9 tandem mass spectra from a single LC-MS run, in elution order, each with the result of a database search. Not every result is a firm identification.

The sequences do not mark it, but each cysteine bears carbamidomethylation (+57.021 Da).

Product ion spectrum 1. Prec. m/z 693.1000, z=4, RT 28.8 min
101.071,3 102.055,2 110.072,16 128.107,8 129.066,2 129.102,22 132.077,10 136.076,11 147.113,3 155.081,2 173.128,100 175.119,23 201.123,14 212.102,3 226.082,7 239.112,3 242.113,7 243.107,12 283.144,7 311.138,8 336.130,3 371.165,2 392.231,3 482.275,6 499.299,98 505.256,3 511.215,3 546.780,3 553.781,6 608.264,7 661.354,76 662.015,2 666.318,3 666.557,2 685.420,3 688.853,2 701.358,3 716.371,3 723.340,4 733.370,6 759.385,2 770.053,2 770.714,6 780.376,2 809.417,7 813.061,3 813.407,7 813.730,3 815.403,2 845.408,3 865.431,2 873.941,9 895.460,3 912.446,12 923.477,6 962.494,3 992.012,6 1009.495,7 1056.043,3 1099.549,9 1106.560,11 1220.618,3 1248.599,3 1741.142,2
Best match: SINQQSGAHVELQRNPPPNSDPNLR selected as M+1 [0.65]; SIN(deam)QQSGAHVELQRNPPPNSDPNLR [0.10]; SINQ(deam)QSGAHVELQRNPPPNSDPNLR [0.05]; SINQQ(deam)SGAHVELQRNPPPNSDPNLR [0.05]
From protein: Far upstream element-binding protein 3 (FUBP3, Q96I24)
Species: Homo sapiens
Precursor neutral mass: 2768.371 Da (M+1 peak)
Assigned peaks, taking the likeliest candidate: imm(Q) (101.071); imm(E) (102.055); imm(H) (110.072); int. GA (129.066); a2 (173.128); y1 (175.119); b2 (201.123); int. NP (212.102); int. NQ (243.107); int. NQQ (371.165); y4-NH3 (482.275); y4 (499.299); y9++ (505.256); int. PPNSD (511.215); y10++ (553.781); int. PPPNSD (608.264); y12++ (688.853); y6 (701.358); y20+++ (733.370); y14++ (809.417); y7 (815.403); b24+++ (865.431); y15++ (873.941); y8 (912.446); y16++ (923.477); y17++ (992.012); y9 (1009.495); y19++ (1056.043); y20++ (1099.549); y10 (1106.560); y11 (1220.618)

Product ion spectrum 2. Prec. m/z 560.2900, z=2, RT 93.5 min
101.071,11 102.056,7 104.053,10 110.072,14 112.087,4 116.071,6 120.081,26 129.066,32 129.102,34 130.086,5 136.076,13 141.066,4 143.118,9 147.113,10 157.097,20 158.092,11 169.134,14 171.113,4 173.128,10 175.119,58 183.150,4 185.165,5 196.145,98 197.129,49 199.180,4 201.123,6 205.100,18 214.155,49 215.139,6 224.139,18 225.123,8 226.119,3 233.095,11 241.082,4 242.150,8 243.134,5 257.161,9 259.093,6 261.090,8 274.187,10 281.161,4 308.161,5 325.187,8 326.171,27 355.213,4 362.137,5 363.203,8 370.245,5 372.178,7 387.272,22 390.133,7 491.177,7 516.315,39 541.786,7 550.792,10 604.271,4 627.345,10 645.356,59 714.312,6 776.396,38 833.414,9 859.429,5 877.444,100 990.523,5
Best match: QITMEELVR selected as M+1 [0.75]; Q(deam)ITMEELVR [0.15]
From protein: Plectin (PLEC, Q15149)
Species: Homo sapiens
Precursor neutral mass: 1118.565 Da (M+1 peak)
Assigned peaks, taking the likeliest candidate: a1 (101.071); imm(E) (102.056); imm(M) (104.053); imm(R-NH3) (112.087); y1-NH3 (158.092); y1 (175.119); int. IT-H2O (197.129); int. TM-CO (205.100); a2 (214.155); int. IT (215.139); b2-H2O (224.139); b2-NH3 (225.123); int. TM (233.095); int. EE-H2O (241.082); b2 (242.150); int. EL (243.134); y2-NH3 (257.161); int. EE (259.093); int. ME (261.090); y2 (274.187); b3-H2O (325.187); b3-NH3 (326.171); int. TME (362.137); y3-NH3 (370.245); int. EEL (372.178); y3 (387.272); int. MEE (390.133); int. TMEE (491.177); y4 (516.315); precursor-H2O++ (550.792); y5-H2O (627.345); y5 (645.356); b6-H2O (714.312); y6 (776.396); y7-H2O (859.429); y7 (877.444); y8 (990.523)

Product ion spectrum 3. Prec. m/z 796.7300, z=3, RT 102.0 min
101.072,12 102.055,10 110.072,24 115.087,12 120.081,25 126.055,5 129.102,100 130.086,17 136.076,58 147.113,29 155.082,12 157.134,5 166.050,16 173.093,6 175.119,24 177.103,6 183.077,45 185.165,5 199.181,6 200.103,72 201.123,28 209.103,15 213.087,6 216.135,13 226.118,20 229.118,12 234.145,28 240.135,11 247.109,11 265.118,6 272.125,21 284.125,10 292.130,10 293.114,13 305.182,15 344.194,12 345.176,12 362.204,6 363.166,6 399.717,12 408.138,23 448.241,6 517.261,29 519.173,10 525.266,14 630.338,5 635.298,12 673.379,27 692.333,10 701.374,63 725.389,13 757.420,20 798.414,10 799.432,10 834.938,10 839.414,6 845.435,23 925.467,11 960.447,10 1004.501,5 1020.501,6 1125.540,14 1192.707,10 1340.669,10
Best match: AQYEDIAQKSKAEAESLYQSK selected as M+1 [0.90]
Monoisotopic mass: 2386.1652 Da
From protein: Keratin, type II cytoskeletal 1 (KRT1, P04264)
Species: Homo sapiens
Precursor neutral mass: 2387.168 Da (M+1 peak)
Assigned peaks: imm(Q) (101.072); imm(E) (102.055); y1-H2O (129.102); y1-NH3 (130.086); imm(Y) (136.076); y1 (147.113); y3-NH3++ (173.093); b2-NH3 (183.077); b2 (200.103); y2-H2O (216.135); y2 (234.145); int. AEA (272.125); y3-H2O (344.194); y3-NH3 (345.176); y3 (362.204); b3 (363.166); int. YED (408.138); y4 (525.266); y6 (725.389); y8 (925.467); y10 (1125.540); y12 (1340.669)

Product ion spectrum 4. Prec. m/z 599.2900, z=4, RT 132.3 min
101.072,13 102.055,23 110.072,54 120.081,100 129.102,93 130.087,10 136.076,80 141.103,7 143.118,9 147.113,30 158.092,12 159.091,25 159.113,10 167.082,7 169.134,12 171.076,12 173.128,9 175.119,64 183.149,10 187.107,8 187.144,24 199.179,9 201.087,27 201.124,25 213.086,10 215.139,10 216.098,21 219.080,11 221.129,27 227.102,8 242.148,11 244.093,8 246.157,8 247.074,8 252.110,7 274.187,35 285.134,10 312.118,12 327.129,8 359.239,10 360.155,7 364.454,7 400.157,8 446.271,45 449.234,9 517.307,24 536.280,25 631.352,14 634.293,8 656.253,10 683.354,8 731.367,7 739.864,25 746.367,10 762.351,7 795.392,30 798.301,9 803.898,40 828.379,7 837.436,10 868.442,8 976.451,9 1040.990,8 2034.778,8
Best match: EEAENTLQSFRQDVDNASLAR selected as M+1 [0.90]
Monoisotopic mass: 2392.1255 Da
From protein: Vimentin (VIM, P08670)
Species: Homo sapiens
Precursor neutral mass: 2393.131 Da (M+1 peak)
Assigned peaks: imm(Q) (101.072); a1 (102.055); imm(F) (120.081); y1-NH3 (158.092); y1 (175.119); y2 (246.157); b3-H2O (312.118); y3 (359.239); y4 (446.271); y5 (517.307); y6 (631.352); b6-H2O (656.253); y13-NH3++ (731.367); y13++ (739.864); y7 (746.367); y14-NH3++ (795.392); y14++ (803.898)

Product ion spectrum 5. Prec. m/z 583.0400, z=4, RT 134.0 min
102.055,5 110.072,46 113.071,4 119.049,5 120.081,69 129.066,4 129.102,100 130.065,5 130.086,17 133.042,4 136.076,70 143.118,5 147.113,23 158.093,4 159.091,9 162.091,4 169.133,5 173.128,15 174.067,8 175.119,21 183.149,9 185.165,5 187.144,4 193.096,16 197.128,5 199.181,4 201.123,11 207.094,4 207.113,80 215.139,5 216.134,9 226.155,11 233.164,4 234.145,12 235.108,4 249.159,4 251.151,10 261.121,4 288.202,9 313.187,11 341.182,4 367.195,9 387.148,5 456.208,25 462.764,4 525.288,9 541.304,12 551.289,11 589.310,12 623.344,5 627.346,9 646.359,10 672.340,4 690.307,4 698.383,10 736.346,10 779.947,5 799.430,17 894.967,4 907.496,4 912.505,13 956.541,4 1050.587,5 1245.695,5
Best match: TWPRDDPSQ(deam)PVHLTAFLGYK [0.45]; TWPRDDPSQPVHLTAFLGYK selected as M+1 [0.45]
From protein: Ribosomal protein uL3-like (RPL3L, Q92901)
Species: Homo sapiens
Precursor neutral mass: 2328.131 Da
Assigned peaks, taking the likeliest candidate: imm(H) (110.072); imm(F) (120.081); y1-H2O (129.102); y1-NH3 (130.086); imm(Y) (136.076); y1 (147.113); imm(W) (159.091); y6-NH3++ (341.182); y3 (367.195); y9++ (525.288); y11++ (623.344); y5 (627.346); y6 (698.383); y7 (799.430); y8 (912.505); y11 (1245.695)

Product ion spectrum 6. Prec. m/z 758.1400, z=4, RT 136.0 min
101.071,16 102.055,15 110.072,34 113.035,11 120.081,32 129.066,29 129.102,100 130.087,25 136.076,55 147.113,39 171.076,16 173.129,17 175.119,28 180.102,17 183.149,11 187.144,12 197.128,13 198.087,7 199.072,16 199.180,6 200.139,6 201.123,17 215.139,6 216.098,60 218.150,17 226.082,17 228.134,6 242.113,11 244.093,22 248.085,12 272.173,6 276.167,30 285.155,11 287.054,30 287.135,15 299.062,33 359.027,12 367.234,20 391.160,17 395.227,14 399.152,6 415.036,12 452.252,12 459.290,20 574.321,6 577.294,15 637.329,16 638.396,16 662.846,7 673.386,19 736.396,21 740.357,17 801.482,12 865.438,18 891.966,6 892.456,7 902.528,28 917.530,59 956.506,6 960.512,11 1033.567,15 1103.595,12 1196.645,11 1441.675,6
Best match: TNAENEFVTIKKDVDGAYMTKVDLQAK selected as M+1 [0.90]
Monoisotopic mass: 3027.5223 Da
From protein: Keratin, type II cytoskeletal 1 (KRT1, P04264)
Species: Homo sapiens
Precursor neutral mass: 3028.531 Da (M+1 peak)
Assigned peaks: imm(Q) (101.071); imm(E) (102.055); imm(F) (120.081); y1-H2O (129.102); y1-NH3 (130.087); imm(Y) (136.076); y1 (147.113); b2-H2O (198.087); b2-NH3 (199.072); y2-H2O (200.139); y2-NH3 (201.123); b2 (216.098); y2 (218.150); int. DGA (244.093); b3 (287.135); int. NEF (391.160); b4-NH3 (399.152); y4 (459.290); y5 (574.321); y12++ (662.846); y6 (673.386); y7 (801.482); y8 (902.528); y9 (1033.567); y20-NH3++ (1103.595); y10 (1196.645)

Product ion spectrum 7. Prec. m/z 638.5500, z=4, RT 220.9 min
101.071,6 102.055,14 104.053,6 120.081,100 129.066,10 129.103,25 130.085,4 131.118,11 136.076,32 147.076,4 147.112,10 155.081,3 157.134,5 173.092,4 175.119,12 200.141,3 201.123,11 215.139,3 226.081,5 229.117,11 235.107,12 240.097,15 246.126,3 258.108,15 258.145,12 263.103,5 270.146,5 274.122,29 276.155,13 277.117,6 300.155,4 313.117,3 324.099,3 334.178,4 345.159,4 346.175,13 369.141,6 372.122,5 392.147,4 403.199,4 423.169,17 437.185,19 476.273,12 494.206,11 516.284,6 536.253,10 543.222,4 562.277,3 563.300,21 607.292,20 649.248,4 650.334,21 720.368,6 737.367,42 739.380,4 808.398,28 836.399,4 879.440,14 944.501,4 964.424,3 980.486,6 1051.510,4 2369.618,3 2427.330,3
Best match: LCYVALDFEQEMATAASSSSLEK selected as M+1 [0.90]
Monoisotopic mass: 2549.1666 Da
Precursor neutral mass: 2550.171 Da (M+1 peak)
Assigned peaks: imm(Q) (101.071); imm(E) (102.055); imm(M) (104.053); imm(F) (120.081); y1-H2O (129.103); y1-NH3 (130.085); imm(Y) (136.076); y1 (147.112); int. AT-H2O (155.081); int. AT (173.092); int. SL (201.123); int. LD (229.117); int. DF-CO (235.107); int. EQ-H2O (240.097); a2 (246.126); int. EQ (258.108); y2-H2O (258.145); int. DF (263.103); b2 (274.122); y2 (276.155); int. FE (277.117); int. ALD (300.155); int. CY (324.099); int. YVA (334.178); int. DFE (392.147); int. CYV (423.169); b3 (437.185); y4 (476.273); int. CYVA (494.206); b4 (536.253); y5 (563.300); b5 (607.292); y6 (650.334); b6 (720.368); y7 (737.367); y8 (808.398); y9 (879.440); y10 (980.486); y11 (1051.510)

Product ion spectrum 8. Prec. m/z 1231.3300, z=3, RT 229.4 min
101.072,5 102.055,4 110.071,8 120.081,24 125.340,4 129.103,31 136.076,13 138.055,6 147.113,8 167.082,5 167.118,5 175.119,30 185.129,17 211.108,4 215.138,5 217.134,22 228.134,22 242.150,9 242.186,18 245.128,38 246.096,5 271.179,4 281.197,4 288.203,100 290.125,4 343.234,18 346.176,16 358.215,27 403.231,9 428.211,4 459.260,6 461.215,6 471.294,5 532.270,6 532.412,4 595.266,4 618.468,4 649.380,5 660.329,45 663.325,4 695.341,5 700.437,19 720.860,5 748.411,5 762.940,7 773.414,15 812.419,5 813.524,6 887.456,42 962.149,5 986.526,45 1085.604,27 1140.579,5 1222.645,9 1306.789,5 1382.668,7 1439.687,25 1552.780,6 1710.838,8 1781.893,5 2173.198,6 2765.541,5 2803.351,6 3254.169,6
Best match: KLTPFIIQENLNLALNSASAIGCHVVNIGAEDLR selected as M+1 [0.90]
Monoisotopic mass: 3689.9563 Da
From protein: Plastin-3 (PLS3, P13797)
Species: Homo sapiens
Precursor neutral mass: 3690.968 Da (M+1 peak)
Assigned peaks: imm(Q) (101.072); imm(E) (102.055); imm(H) (110.071); imm(F) (120.081); y1 (175.119); int. LA (185.129); int. LT (215.138); int. PF-CO (217.134); int. NL (228.134); int. IQ (242.150); b2 (242.186); int. PF (245.128); y2-NH3 (271.179); y2 (288.203); b3 (343.234); int. TPF (346.176); int. PFI (358.215); y3 (403.231); int. LTPF (459.260); b8++ (471.294); y4 (532.270); b11++ (649.380); y6 (660.329); b6 (700.437); b13++ (762.940); y7 (773.414); y15++ (812.419); b7 (813.524); y8 (887.456); y9 (986.526); y10 (1085.604); y22++ (1140.579); y11 (1222.645); y12 (1382.668); y13 (1439.687); y14 (1552.780); y16 (1710.838); y17 (1781.893)

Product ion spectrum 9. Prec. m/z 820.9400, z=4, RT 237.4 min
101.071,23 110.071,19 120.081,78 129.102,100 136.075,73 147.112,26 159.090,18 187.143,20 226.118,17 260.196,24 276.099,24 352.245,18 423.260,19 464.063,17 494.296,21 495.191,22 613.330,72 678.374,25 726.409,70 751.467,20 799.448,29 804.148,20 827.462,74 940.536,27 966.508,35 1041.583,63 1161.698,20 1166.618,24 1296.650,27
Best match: RVLDELTLTKADLEM(ox)QIESLTEELAYLK [0.90]
Monoisotopic mass: 3279.7160 Da
From protein: Keratin, type I cytoskeletal 10 (KRT10, P13645)
Species: Homo sapiens
Precursor neutral mass: 3279.731 Da
Assigned peaks: imm(Q) (101.071); b2-NH3++ (120.081); y1-H2O (129.102); imm(Y) (136.075); y1 (147.112); y2 (260.196); int. M(ox)Q (276.099); y3 (423.260); y4 (494.296); b5 (613.330); b12++ (678.374); b6 (726.409); b14++ (799.448); b7 (827.462); b8 (940.536); y8 (966.508); b9 (1041.583); y10 (1166.618)

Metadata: Sample from Homo sapiens. Cells fractionated into secreted, cytoplasmic and nuclear fractions; nuclear proteins digested; data-dependent bottom-up LC-MS/MS on Q Exactive Orbitrap; MaxQuant label-free quantification. Experimental condition: material: primary fibroblasts; treatment: untreated control; extract: nuclear protein fraction; method: LC-MS/MS Q Exactive, data-dependent, label-free. Protease: trypsin. Fragmented using HCD.